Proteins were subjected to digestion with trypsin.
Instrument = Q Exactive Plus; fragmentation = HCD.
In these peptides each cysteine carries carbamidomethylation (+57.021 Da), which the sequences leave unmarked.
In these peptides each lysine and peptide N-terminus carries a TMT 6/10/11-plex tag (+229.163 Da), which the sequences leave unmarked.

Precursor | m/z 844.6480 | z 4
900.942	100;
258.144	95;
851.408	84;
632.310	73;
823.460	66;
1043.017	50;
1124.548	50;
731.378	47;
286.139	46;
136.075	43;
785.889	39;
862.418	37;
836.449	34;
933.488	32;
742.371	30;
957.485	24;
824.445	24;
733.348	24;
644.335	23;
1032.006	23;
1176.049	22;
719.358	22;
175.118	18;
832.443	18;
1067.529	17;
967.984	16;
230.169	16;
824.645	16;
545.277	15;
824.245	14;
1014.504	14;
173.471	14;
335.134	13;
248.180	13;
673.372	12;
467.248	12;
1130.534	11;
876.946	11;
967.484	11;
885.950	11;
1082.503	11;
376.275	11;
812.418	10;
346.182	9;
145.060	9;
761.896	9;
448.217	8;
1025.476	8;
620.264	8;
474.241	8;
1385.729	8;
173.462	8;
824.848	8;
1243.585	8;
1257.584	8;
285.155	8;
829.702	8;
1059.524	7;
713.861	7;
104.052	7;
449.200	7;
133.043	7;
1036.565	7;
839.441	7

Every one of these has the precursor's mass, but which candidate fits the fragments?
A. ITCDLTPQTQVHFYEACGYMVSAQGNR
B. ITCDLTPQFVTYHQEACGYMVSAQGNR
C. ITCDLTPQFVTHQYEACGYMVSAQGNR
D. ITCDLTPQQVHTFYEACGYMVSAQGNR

Best fit: D
The b and y ions that match come to 19 for A, 17 for B, 18 for C and 21 for D.

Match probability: 99%
Assignments:
258.144  int(VSA)
632.310  y6
731.378  y7
136.075  imm. Y
862.418  y8
933.488  b6
1032.006  b15^2+
1176.049  b18^2+
719.358  b4
175.118  y1
832.443  b5
1067.529  b16^2+
967.984  b14^2+ 13C
230.169  intact tag
545.277  y5
876.946  b13-H2O^2+
967.484  b14^2+
885.950  b13^2+
1082.503  y10
812.418  b12^2+
346.182  y3
761.896  b11^2+
1025.476  y9
474.241  y4
1385.729  b10
1257.584  b19^2+
104.052  imm. M
133.043  imm. C(cam)